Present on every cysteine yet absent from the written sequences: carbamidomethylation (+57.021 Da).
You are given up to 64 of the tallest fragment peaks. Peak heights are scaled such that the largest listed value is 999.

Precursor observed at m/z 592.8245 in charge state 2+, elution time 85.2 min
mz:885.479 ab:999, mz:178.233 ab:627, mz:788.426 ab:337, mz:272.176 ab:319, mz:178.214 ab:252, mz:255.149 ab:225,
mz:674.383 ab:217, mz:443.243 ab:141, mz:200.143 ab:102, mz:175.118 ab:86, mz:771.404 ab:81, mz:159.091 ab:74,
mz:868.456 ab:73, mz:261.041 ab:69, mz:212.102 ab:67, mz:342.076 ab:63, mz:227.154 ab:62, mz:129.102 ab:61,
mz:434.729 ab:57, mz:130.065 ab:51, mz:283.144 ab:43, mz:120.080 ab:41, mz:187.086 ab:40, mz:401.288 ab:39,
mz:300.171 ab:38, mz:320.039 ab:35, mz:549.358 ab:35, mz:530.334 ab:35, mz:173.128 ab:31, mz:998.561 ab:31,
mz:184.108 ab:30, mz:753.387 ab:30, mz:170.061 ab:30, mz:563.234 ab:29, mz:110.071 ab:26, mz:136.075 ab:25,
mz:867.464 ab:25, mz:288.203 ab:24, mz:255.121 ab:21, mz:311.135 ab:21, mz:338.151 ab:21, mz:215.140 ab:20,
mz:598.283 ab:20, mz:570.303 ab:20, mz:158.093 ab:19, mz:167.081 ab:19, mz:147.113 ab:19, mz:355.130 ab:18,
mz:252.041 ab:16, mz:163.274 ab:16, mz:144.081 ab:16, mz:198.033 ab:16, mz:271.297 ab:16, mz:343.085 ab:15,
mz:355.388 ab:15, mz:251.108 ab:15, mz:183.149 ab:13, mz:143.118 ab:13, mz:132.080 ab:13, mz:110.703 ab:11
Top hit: WLPNGSELLR [99%]
Mods: none | Chemical formula: C54H85N15O15 | Calculated monoisotopic mass: 1183.6350 Da | Mass error: -0.4 ppm | Bond coverage: 8 of 9
Annotated peaks:
mz:885.479 ab:999 <y8>, mz:178.233 ab:627 <?>, mz:788.426 ab:337 <y7>, mz:272.176 ab:319 <a2>, mz:178.214 ab:252 <?>, mz:255.149 ab:225 <?>,
mz:674.383 ab:217 <y6>, mz:443.243 ab:141 <y8++>, mz:200.143 ab:102 <?>, mz:175.118 ab:86 <y1>, mz:771.404 ab:81 <y7-NH3>, mz:159.091 ab:74 <W immonium>,
mz:868.456 ab:73 <y8-NH3>, mz:261.041 ab:69 <?>, mz:212.102 ab:67 <PN internal>, mz:342.076 ab:63 <?>, mz:227.154 ab:62 <?>, mz:129.102 ab:61 <?>,
mz:434.729 ab:57 <y8-NH3++>, mz:130.065 ab:51 <?>, mz:283.144 ab:43 <?>, mz:120.080 ab:41 <?>, mz:187.086 ab:40 <?>, mz:401.288 ab:39 <y3>,
mz:300.171 ab:38 <b2>, mz:320.039 ab:35 <?>, mz:549.358 ab:35 <?>, mz:530.334 ab:35 <y4>, mz:173.128 ab:31 <?>, mz:998.561 ab:31 <y9>,
mz:184.108 ab:30 <PN-CO internal>, mz:753.387 ab:30 <?>, mz:170.061 ab:30 <?>, mz:563.234 ab:29 <?>, mz:110.071 ab:26 <?>, mz:136.075 ab:25 <?>,
mz:867.464 ab:25 <y8-H2O>, mz:288.203 ab:24 <y2>, mz:255.121 ab:21 <?>, mz:311.135 ab:21 <?>, mz:338.151 ab:21 <?>, mz:215.140 ab:20 <?>,
mz:598.283 ab:20 <PNGSEL internal>, mz:570.303 ab:20 <?>, mz:158.093 ab:19 <y1-NH3>, mz:167.081 ab:19 <?>, mz:147.113 ab:19 <?>, mz:355.130 ab:18 <?>,
mz:252.041 ab:16 <?>, mz:163.274 ab:16 <?>, mz:144.081 ab:16 <?>, mz:198.033 ab:16 <?>, mz:271.297 ab:16 <?>, mz:343.085 ab:15 <?>,
mz:355.388 ab:15 <?>, mz:251.108 ab:15 <?>, mz:183.149 ab:13 <?>, mz:143.118 ab:13 <?>, mz:132.080 ab:13 <?>, mz:110.703 ab:11 <?>

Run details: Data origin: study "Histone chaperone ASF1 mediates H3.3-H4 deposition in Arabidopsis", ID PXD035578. Biological source: Arabidopsis thaliana. Sample details: strain: Col-0; method: IP-MS, 140 min gradient, Orbitrap. Proteolytic enzyme: trypsin. The fragments were produced by HCD.